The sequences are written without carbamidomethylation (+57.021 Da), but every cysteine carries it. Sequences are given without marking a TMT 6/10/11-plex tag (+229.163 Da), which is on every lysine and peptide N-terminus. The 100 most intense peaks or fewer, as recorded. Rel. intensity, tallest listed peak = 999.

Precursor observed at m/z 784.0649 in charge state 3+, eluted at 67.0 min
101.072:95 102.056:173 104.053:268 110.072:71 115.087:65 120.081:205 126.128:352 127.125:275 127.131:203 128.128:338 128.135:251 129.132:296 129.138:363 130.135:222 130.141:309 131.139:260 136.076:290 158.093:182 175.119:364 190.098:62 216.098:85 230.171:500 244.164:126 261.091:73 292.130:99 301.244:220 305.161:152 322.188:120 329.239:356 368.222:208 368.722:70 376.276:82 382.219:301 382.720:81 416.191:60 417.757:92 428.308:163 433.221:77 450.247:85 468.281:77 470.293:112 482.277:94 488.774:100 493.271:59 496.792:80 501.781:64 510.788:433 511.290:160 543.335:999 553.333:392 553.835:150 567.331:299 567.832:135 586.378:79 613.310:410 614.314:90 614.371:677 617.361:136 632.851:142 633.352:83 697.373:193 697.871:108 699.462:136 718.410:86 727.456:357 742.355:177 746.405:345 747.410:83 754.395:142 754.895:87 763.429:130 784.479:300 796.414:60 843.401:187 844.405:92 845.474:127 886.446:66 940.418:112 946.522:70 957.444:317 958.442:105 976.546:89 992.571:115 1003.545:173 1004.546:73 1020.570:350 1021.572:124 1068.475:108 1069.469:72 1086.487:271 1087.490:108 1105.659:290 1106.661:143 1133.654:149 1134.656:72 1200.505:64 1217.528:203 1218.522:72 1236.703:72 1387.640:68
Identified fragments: 175.119 y1; 322.188 y2; 450.247 y3; 613.310 y4; 742.355 y5; 843.401 y6; 957.444 y7; 1086.487 y8; 1217.528 y9; 1387.640 y11; 244.164 b2²⁺; 763.429 b4; 382.219 b4²⁺; 482.277 b6²⁺; 1020.570 b7; 510.788 b7²⁺; 1133.654 b8; 567.331 b8²⁺; 632.851 b9²⁺; 697.373 b10²⁺; 754.395 b11²⁺; 158.093 y1-NH3; 305.161 y2-NH3; 433.221 y3-NH3; 940.418 y7-NH3; 1068.475 y8-H2O; 1200.505 y9-NH3; 470.293 b2-NH3; 617.361 b3-NH3; 746.405 b4-NH3; 845.474 b5-NH3; 946.522 b6-NH3; 1003.545 b7-NH3; 501.781 b7-H2O²⁺; 992.571 a7; 1105.659 a8; 216.098 NT internal; 261.091 ME internal; 292.130 YQ internal; 101.072 Q immonium; 102.056 E immonium; 104.053 M immonium; 120.081 F immonium; 136.076 Y immonium; 230.171 tag ion; 126.128 tag reporter; 127.125 tag reporter; 127.131 tag reporter; 128.128 tag reporter; 128.135 tag reporter; 129.132 tag reporter; 129.138 tag reporter; 130.135 tag reporter; 130.141 tag reporter; 131.139 tag reporter; 382.720 b4²⁺ 13C; 511.290 b7²⁺ 13C; 567.832 b8²⁺ 13C; 614.314 y4 13C; 633.352 b9²⁺ 13C; 697.871 b10²⁺ 13C; 747.410 b4-NH3 13C; 754.895 b11²⁺ 13C; 844.405 y6 13C; 958.442 y7 13C; 1004.546 b7-NH3 13C; 1021.572 b7 13C; 1069.469 y8-H2O 13C; 1087.490 y8 13C; 1106.661 a8 13C; 1134.656 b8 13C; 1218.522 y9 13C
Candidate sequences:
#1 TRFEVTGLMENTEYQFR (confident)
Molecular formula: C101[13C]4H161N26[15N]O32S
Theoretical neutral mass: 2349.1626 Da
Precursor mass error: +4.4 ppm
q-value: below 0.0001
Protein's organism: Mus musculus
Precursor neutral mass: 2349.173 Da
Order not shown by the fragments: T1-R2, F3-E4, V5-T6

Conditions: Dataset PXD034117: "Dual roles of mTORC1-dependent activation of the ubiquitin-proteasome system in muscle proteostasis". In terms of species, the sample is from Mus musculus. Conditions of this sample: material: skeletal muscle. The proteins had been digested by trypsin. Note that the instrument was Q Exactive HF.